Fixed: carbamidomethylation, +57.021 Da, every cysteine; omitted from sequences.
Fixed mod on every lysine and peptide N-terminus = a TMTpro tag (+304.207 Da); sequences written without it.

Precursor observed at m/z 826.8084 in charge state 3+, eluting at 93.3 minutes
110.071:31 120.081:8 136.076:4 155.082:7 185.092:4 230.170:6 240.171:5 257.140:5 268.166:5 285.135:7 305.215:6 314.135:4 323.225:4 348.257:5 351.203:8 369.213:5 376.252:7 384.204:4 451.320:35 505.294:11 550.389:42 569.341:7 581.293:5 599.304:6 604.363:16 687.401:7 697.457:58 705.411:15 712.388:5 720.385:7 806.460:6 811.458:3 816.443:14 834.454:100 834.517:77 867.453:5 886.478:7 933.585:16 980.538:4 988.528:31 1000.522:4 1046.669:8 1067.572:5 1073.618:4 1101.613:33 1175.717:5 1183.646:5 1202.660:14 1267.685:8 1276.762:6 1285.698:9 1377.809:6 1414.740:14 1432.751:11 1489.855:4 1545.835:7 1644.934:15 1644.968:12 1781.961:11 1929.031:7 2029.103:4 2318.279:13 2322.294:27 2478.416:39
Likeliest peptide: AEVTEPGITTELVHFVK
Estimated probability: 99%
Modified residues: only the fixed ones; Formula: C101[13C]14H186N22[15N]4O33; Error: +0.3 ppm; Share of listed intensity explained: 81%; Precursor neutral mass: 2477.403 Da
What each peak is:
| m/z | ion |
|---|---|
| 110.071 | H immonium |
| 120.081 | F immonium |
| 155.082 | int. PG |
| 257.140 | int. HF-CO |
| 268.166 | int. PGI |
| 285.135 | int. HF |
| 305.215 | whole tag |
| 348.257 | a1 |
| 369.213 | int. PGIT |
| 376.252 | b1 |
| 384.204 | int. VHF |
| 451.320 | y1 |
| 505.294 | b2 |
| 550.389 | y2 |
| 599.304 | int. PGITTE |
| 604.363 | b3 |
| 687.401 | b4-H2O |
| 697.457 | y3 |
| 705.411 | b4 |
| 806.460 | a5 |
| 816.443 | b5-H2O |
| 834.454 | b5 |
| 834.517 | y4 |
| 933.585 | y5 |
| 988.528 | b7 |
| 1046.669 | y6 |
| 1073.618 | a8 |
| 1101.613 | b8 |
| 1175.717 | y7 |
| 1202.660 | b9 |
| 1276.762 | y8 |
| 1285.698 | b10-H2O |
| 1377.809 | y9 |
| 1414.740 | b11-H2O |
| 1432.751 | b11 |
| 1545.835 | b12 |
| 1644.968 | y12 |
| 1781.961 | b14 |
| 1929.031 | b15 |
| 2478.416 | precursor |

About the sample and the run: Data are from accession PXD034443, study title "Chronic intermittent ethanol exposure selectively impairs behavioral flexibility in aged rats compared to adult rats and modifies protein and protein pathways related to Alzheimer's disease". Organism(s): Rattus norvegicus. Sample conditions: material: hippocampus; time: young adult (8 weeks old at start); tmt mix: ethanol gavage and water gavage rats; fraction: 1. The protease here was trypsin. MS used: Q Exactive HF.